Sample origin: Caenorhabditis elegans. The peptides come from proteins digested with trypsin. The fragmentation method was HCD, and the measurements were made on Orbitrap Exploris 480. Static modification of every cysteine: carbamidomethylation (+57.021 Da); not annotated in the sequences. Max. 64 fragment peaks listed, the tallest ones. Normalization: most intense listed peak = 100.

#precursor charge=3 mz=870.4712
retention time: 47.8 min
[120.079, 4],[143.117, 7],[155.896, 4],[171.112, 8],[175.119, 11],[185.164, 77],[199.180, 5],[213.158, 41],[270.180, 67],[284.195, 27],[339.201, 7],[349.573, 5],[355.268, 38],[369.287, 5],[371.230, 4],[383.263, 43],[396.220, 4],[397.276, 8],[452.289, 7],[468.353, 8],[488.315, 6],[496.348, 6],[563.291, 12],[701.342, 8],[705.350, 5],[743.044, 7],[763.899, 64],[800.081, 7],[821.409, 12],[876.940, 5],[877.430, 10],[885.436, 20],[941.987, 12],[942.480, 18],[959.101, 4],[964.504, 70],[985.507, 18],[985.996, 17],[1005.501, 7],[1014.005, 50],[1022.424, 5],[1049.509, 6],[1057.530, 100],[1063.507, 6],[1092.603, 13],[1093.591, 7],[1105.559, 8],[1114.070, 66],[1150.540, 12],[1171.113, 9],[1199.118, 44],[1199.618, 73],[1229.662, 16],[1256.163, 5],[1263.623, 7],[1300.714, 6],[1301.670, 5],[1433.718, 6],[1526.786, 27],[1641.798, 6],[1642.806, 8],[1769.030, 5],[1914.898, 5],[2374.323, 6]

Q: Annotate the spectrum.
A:
internal-IG-CO: 143.117
internal-IG: 171.112
y1: 175.119
a2: 185.164
b2: 213.158
b3: 270.180
internal-IGL: 284.195
a4: 355.268
b4: 383.263
internal-IGLL: 397.276
a5: 468.353
y4: 488.315
b5: 496.348
internal-PEAHK: 563.291
y13^2: 763.899
y14^2: 821.409
y15-NH3^2: 876.940
y15^2: 885.436
y16^2: 941.987
y8: 964.504
y17^2: 985.507
y18-NH3^2: 1005.501
y18^2: 1014.005
y19^2: 1057.530
y9: 1092.603
y20-NH3^2: 1105.559
y20^2: 1114.070
y22^2: 1199.118
y22^2 iso1: 1199.618
y10: 1229.662
y11: 1300.714
y13: 1526.786
y14: 1641.798
y14 iso1: 1642.806

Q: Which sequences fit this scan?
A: VIGLLSGSLQDPEAHKPSYESLIR
Confidence: 99%

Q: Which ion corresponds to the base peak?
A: The signal at m/z 1057.530 corresponds to y19^2, namely the last 19 residues (SGSLQDPEAHKPSYESLIR), charge 2+.

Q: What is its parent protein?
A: Proteasome component Ecm29 N-terminal domain-containing protein (ecps-1, Q18983), residues 827 to 850.